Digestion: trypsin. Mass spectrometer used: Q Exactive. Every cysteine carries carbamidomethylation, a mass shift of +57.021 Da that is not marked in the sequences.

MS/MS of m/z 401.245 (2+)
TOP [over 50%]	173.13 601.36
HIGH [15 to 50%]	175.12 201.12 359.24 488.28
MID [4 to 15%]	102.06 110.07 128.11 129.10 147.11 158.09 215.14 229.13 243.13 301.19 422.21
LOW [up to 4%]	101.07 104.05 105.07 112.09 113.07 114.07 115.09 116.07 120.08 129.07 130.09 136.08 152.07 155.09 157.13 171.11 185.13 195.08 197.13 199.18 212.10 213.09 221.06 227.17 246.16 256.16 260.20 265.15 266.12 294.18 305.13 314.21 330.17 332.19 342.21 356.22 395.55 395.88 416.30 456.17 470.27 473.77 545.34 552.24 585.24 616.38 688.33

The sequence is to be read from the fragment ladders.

For the precursor at m/z 401.245 in charge state 2+, the neutral mass is 800.475 Da.

For the y series, read from the C-terminus and start from water plus a proton (19.018):
y1 175.12: +156.10 = R
y2 246.16: +71.04 = A
y3 359.24: +113.08 = L/I
y4 488.28: +129.04 = E
y5 601.36: +113.08 = L/I
MH+ minus the last y ion: 200.12 = a gap that fits L/I + S, or T + V (order open)

b ladder from the N-terminus, baseline proton = 1.007:
b2 201.12: +200.11 = a gap that fits L/I + S, or T + V (order open)
b3 314.21: +113.09 = L/I

From these steps alone: (200.11 Da)LELAR. Read L as L or I.

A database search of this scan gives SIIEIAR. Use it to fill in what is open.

200.11: SI, 200.116 by calculation
Its calculated mass is 800.476 Da, and the precursor gives 800.475.

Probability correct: 0.99
Fragment matches: y1 175.12, y2 246.16, y3 359.24, y4 488.28, y5 601.36, y5²⁺ 301.19, b2 201.12, b3 314.21, y1-NH3 158.09, y2-NH3 229.13, y3-NH3 342.21, y4-H2O 470.27, a2 173.13, internal-IA-CO 157.13, internal-IA 185.13, internal-II-CO 199.18, internal-IE-CO 215.14, internal-II 227.17, internal-IE 243.13, internal-IIE 356.22, E immonium 102.06, R-NH3 immonium 112.09